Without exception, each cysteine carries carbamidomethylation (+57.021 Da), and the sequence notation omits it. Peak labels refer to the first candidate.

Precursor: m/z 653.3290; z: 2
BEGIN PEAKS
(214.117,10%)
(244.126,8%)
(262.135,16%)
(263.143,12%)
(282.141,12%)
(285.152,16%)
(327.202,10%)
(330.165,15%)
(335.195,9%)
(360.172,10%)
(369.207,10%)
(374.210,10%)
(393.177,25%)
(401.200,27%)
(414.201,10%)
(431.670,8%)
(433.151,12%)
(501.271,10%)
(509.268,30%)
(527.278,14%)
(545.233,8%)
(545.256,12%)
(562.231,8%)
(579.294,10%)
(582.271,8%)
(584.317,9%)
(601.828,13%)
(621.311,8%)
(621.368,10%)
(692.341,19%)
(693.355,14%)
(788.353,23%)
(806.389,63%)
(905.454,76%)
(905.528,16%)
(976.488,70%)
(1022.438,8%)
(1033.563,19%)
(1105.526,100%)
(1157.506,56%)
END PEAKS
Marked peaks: 214.117 internal-VN | 244.126 y2-H2O | 262.135 y2 | 327.202 internal-VNI | 330.165 b3 | 393.177 y3 | 401.200 b4 | 433.151 internal-WMD | 562.231 y4-NH3 | 692.341 y5 | 806.389 y6 | 905.454 y7 | 976.488 y8 | 1105.526 y9
Top candidate: SLEAVNIWMDK (prob. 99%)
Modifications: none
Theoretical neutral mass: 1304.6435 Da
Mass error: -0.0 ppm
Explained intensity: 56%
Backbone bonds with an ion: 7 of 10
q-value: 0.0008
Measured neutral mass: 1304.643 Da
Residues whose order the peaks leave open: S1-L2, I7-W8, D10-K11

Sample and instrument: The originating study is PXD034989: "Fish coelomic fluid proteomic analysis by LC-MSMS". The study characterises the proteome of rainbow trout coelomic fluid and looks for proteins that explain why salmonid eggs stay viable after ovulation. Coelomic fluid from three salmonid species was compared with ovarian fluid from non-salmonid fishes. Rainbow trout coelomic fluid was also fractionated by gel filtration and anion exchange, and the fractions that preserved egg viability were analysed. The protein sample was treated with trypsin for digestion. The instrument was timsTOF Pro.